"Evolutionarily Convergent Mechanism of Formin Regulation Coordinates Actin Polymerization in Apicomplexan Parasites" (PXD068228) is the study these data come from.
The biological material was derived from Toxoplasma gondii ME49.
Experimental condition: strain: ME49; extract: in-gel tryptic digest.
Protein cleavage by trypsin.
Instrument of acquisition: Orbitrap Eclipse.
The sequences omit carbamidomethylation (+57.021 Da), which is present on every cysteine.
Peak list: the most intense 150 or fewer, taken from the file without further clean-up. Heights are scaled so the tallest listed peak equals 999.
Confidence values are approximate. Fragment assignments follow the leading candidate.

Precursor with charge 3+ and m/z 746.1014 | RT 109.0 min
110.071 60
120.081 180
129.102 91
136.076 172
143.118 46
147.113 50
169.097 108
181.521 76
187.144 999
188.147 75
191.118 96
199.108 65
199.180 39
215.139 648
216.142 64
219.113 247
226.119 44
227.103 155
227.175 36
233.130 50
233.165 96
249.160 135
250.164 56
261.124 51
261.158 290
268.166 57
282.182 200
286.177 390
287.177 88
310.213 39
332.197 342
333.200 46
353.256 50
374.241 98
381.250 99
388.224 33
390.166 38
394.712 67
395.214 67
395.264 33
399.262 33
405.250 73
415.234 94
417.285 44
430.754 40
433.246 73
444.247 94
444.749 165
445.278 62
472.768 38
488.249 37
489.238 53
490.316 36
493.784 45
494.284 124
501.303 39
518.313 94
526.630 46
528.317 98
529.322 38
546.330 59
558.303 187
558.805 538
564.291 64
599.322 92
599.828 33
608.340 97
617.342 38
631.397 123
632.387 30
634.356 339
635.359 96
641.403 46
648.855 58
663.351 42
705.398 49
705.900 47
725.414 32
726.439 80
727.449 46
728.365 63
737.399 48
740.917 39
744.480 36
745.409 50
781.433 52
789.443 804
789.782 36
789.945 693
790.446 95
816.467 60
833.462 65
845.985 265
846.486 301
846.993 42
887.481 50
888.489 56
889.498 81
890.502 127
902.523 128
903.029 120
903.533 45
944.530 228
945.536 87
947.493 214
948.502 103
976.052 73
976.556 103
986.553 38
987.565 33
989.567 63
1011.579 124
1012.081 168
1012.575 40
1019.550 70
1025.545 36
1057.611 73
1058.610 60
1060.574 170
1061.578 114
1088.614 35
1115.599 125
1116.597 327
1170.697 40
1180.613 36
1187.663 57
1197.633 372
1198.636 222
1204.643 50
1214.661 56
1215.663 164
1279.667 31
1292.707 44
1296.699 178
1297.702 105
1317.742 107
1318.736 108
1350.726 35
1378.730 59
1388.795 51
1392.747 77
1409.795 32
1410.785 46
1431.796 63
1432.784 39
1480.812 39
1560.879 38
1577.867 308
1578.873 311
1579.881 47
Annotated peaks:
* 147.113 = y1 +K
* 261.158 = y2 +N
* 374.241 = y3 +L
* 634.356 = y5 +PY
* 833.462 = y7 +AQ
* 947.493 = y8 +N
* 1060.574 = y9 +I
* 1197.633 = y10 +H
* 599.322 = y10(2+)
* 1296.699 = y11 +V
* 648.855 = y11(2+)
* 1409.795 = y12 +I
* 705.398 = y12(2+)
* 1480.812 = y13 +A
* 740.917 = y13(2+)
* 1577.867 = y14 +P
* 789.443 = y14(2+)
* 845.985 = y15(2+) +L
* 902.523 = y16(2+) +L
* 976.052 = y17(2+) +F
* 1011.579 = y18(2+) +A
* 215.139 = b2 +TL
* 286.177 = b3 +A
* 433.246 = b4 +F
* 546.330 = b5 +L
* 129.102 = y1-18
* 1180.613 = y10-17
* 1279.667 = y11-17
* 1392.747 = y12-17
* 268.166 = b3-18
* 415.234 = b4-18
* 528.317 = b5-18
* 641.403 = b6-18
* 187.144 = a2
* 405.250 = a4
* 169.097 = int. PA
* 191.118 = int. AF-28
* 199.180 = int. LL-28
* 219.113 = int. AF
* 226.119 = int. QP
* 227.175 = int. LL
* 233.130 = int. PY-28
* 261.124 = int. PY
* 282.182 = int. LPA
* 332.197 = int. LAF
* 381.250 = int. PAIV
* 395.264 = int. LLPA
* 445.278 = int. LAFL
* 488.249 = int. PYLN
* 631.397 = int. PAIVHI
* 110.071 = imm H
* 120.081 = imm F
* 136.076 = imm Y
* 188.147 = a2+i
* 216.142 = b2+i
* 287.177 = b3+i
* 333.200 = int. LAF+i
* 529.322 = b5-18+i
* 599.828 = y10(2+)+i
* 635.359 = y5+i
* 705.900 = y12(2+)+i
* 789.945 = y14(2+)+i
* 790.446 = y14(2+)+2i
* 846.486 = y15(2+)+i
* 846.993 = y15(2+)+2i
* 903.029 = y16(2+)+i
* 903.533 = y16(2+)+2i
* 948.502 = y8+i
* 976.556 = y17(2+)+i
* 1012.081 = y18(2+)+i
* 1012.575 = y18(2+)+2i
* 1061.578 = y9+i
* 1198.636 = y10+i
* 1297.702 = y11+i
* 1578.873 = y14+i
* 1579.881 = y14+2i
Top hit: TLAFLLPAIVHINAQPYLNK (prob. 99%)
Share of listed intensity explained: 67%
Bonds covered: 16 of 19
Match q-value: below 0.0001
Protein: RNA helicase (DDX17, S8EZK1)
Species: Toxoplasma gondii